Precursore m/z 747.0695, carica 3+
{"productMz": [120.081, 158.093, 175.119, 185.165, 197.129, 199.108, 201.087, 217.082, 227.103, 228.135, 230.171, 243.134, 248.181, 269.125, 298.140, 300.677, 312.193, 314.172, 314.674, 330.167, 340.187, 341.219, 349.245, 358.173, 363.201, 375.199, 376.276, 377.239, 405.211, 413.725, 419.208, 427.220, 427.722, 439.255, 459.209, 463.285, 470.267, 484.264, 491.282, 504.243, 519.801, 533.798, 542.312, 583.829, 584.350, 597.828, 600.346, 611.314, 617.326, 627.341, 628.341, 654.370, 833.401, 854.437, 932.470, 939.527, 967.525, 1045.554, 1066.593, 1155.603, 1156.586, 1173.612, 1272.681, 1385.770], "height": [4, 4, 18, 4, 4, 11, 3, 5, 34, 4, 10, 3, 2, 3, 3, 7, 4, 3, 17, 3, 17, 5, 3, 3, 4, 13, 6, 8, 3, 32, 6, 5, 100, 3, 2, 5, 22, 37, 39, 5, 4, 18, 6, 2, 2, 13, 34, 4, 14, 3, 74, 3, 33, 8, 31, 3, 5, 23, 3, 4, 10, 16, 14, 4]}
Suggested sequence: (+229.16)-FNHPEIVQLVSELEAER
How sure: very strong, 99%
Modified residues: a TMT 6/10/11-plex tag on the N-terminus; Error: +0.9 ppm; Share of listed intensity explained: 86%; Protein match: 5'-deoxynucleotidase HDDC2 (HDDC2, Q7Z4H3); Order taken from the database: S11-E12, A15-E16
Fragment matches:
175.119	y1
375.199	y3
504.243	y4
617.326	y5
833.401	y7
932.470	y8
1045.554	y9
1173.612	y10
1272.681	y11
1385.770	y12
377.239	b1
491.282	b2
628.341	b3
314.674	b3^2+
363.201	b4^2+
854.437	b5
427.722	b5^2+
967.525	b6
484.264	b6^2+
1066.593	b7
533.798	b7^2+
597.828	b8^2+
654.370	b9^2+
158.093	y1-17
358.173	y3-17
1155.603	y10-18
1156.586	y10-17
611.314	b3-17
419.208	b5-17^2+
349.245	a1
463.285	a2
600.346	a3
939.527	a6
199.108	internal PE-28
201.087	internal EA
217.082	internal SE
227.103	internal PE
228.135	internal VQ
243.134	internal EI
314.172	internal LEA
330.167	internal SEL
340.187	internal PEI
341.219	internal IVQ
439.255	internal PEIV
459.209	internal SELE
120.081	immonium F
230.171	cleaved tag

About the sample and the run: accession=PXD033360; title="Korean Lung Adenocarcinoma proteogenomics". Organism: Homo sapiens. Peptides were produced with trypsin as the protease. Peptides were fragmented with HCD and the spectra were recorded on Q Exactive.